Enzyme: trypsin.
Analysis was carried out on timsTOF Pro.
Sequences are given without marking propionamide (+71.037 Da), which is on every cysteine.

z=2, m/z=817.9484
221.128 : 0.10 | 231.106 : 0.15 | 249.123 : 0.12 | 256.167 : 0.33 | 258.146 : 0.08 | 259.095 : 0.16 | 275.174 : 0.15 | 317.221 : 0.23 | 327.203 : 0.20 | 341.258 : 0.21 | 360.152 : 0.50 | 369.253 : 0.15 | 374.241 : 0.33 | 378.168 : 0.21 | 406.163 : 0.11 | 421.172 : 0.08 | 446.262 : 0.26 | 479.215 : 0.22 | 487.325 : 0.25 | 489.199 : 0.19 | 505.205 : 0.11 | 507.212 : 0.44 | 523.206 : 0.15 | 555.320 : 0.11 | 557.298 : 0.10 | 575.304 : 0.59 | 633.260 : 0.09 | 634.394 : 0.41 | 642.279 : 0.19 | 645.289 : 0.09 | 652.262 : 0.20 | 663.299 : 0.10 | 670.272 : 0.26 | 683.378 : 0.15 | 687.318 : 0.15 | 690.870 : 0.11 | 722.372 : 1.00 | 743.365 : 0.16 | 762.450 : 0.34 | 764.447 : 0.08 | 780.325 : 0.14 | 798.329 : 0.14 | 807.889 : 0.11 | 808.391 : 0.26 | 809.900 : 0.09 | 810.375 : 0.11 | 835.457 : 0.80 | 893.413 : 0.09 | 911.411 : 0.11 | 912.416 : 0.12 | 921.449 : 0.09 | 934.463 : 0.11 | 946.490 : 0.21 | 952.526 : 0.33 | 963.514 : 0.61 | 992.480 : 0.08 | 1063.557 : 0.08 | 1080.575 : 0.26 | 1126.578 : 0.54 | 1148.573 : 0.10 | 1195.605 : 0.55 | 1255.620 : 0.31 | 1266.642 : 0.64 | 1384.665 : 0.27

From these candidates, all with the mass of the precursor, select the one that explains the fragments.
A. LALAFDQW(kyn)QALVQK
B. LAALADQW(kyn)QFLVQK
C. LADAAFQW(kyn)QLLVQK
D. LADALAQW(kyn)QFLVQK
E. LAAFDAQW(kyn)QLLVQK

B, sequence LAALADQW(kyn)QFLVQK. The number of matched b and y ions is 6 for A, 14 for B, 4 for C, 10 for D and 5 for E.

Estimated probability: 90%
Peaks accounted for: b3 at 256.167, y2-NH3 at 258.146, y2 at 275.174, internal AALA at 327.203, a4 at 341.258, b4 at 369.253, y3 at 374.241, y4 at 487.325, internal ADQW(kyn) at 505.205, b6 at 555.320, y5 at 634.394, b7 at 683.378, y6 at 762.450, y7 at 952.526, y8-NH3 at 1063.557, y8 at 1080.575, b10 at 1148.573, y9 at 1195.605, y10 at 1266.642